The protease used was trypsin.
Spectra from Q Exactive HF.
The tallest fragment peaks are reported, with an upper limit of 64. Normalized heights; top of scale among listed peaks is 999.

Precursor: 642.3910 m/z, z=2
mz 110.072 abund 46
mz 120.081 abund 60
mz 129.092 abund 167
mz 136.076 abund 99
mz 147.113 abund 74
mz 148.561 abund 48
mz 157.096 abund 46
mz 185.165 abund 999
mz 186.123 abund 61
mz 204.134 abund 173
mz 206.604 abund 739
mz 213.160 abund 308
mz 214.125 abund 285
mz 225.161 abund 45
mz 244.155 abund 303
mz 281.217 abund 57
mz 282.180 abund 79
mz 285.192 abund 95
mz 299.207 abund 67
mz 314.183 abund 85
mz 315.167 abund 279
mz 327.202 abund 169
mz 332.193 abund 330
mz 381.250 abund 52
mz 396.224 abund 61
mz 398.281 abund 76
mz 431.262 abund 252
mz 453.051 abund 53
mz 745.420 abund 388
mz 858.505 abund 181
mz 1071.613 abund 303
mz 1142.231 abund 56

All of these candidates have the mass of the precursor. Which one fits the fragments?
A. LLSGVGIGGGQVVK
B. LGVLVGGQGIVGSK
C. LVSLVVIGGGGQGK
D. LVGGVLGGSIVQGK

Answer: D
Ion matches (b and y): 1 for A, 2 for B, 5 for C and 9 for D.

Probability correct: 0.99
Annotation: 185.17 -> a2; 745.42 -> y8; 332.19 -> y3; 213.16 -> b2; 1071.61 -> y12; 315.17 -> y3-NH3; 431.26 -> y4; 858.51 -> y9; 204.13 -> y2; 327.20 -> b4; 314.18 -> y3-H2O; 147.11 -> y1; 299.21 -> a4; 186.12 -> y2-H2O; 157.10 -> int(VG)